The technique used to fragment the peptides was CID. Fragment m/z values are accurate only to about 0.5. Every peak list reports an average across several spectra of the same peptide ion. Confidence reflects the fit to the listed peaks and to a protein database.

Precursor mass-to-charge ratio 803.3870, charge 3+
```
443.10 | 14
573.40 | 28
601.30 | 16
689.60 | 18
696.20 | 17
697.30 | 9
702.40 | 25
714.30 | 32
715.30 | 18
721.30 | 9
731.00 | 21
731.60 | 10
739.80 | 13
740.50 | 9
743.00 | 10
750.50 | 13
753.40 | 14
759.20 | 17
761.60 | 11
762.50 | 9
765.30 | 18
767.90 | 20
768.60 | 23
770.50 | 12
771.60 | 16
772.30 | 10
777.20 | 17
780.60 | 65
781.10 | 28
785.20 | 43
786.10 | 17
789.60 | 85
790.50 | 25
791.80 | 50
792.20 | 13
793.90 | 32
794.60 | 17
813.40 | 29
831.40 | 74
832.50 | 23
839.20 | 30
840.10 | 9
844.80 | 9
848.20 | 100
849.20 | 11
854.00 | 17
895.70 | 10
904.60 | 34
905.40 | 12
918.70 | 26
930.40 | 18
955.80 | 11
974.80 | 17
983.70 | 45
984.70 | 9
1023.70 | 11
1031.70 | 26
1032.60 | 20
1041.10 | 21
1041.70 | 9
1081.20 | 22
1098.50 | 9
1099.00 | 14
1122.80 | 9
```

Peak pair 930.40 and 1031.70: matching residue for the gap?
The two peaks differ by 101.30; this matches threonine (T), residue mass 101.05.

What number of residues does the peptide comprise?
22 residues.

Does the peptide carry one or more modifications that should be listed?
The answer is no.

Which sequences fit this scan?
DPDDGTLPIHSTQTVEEPIDTK
Est. probability: 99%

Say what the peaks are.
b4 = 443.10, y5 = 573.40, b6 = 601.30, b13^2 = 689.60, y6 = 702.40, b7 = 714.30, b7 13C = 715.30, b14^2 = 739.80, y13^2 = 743.00, b15-18^2 = 780.60, b15^2 = 789.60, y7-18 = 813.40, y7 = 831.40, y7 13C = 832.50, y15^2 = 848.20, b16^2 = 854.00, y16^2 = 904.60, b17^2 = 918.70, y8 = 930.40, y18^2 = 983.70, b19^2 = 1023.70, y9 = 1031.70, y9 13C = 1032.60, y19^2 = 1041.10, b20^2 = 1081.20, y20^2 = 1098.50

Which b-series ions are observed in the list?
b4, b6, b7, b13, b14, b15, b16, b17, b19 and b20.

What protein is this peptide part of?
Protein slt1 (slt1, O13791), residues 325 to 346.

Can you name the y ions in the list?
y5, y6, y7, y8, y9, y13, y15, y16, y18, y19 and y20.

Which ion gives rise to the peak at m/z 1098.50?
The ion observed at m/z 1098.50 is y20^2. It represents the last 20 residues (DDGTLPIHSTQTVEEPIDTK), charge 2+.